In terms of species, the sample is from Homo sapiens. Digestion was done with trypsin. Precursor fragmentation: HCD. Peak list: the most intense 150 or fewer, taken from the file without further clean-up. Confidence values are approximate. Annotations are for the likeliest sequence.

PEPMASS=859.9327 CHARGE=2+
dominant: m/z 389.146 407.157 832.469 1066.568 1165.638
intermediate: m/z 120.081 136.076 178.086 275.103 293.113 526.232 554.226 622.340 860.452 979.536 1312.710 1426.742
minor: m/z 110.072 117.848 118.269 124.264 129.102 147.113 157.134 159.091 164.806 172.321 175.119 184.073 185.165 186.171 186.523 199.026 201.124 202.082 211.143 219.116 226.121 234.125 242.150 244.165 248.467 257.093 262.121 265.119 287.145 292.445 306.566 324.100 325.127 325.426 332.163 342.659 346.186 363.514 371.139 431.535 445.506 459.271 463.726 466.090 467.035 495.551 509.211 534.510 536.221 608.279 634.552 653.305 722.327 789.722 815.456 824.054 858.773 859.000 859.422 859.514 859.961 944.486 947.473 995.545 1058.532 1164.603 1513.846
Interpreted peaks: 175.119 y1 | 346.186 y3 | 459.271 y4 | 832.469 y7 | 979.536 y8 | 1066.568 y9 | 1165.638 y10 | 1312.710 y11 | 1426.742 y12 | 293.113 b2 | 407.157 b3 | 554.226 b4 | 275.103 b2-H2O | 389.146 b3-H2O | 536.221 b4-H2O | 178.086 a1 | 265.119 a2 | 526.232 a4 | 184.073 internal SN-H2O | 202.082 internal SN | 211.143 internal PL | 234.125 internal NF-CO | 262.121 internal NF | 332.163 internal SFP | 120.081 imm(F) | 136.076 imm(Y)
Peptide call: (ac)-YSNFVSFPLYLNGR (99%)
Mods: acetylation on the N-terminus
Molecular formula: C82H115N19O22
Precursor error: +2.6 ppm
Source protein: Heat shock protein 75 kDa, mitochondrial (TRAP1, Q12931)
Position in protein: 277-290
Organism: Homo sapiens
Order taken from the database: Y1-S2, P8-Y10, N12-G13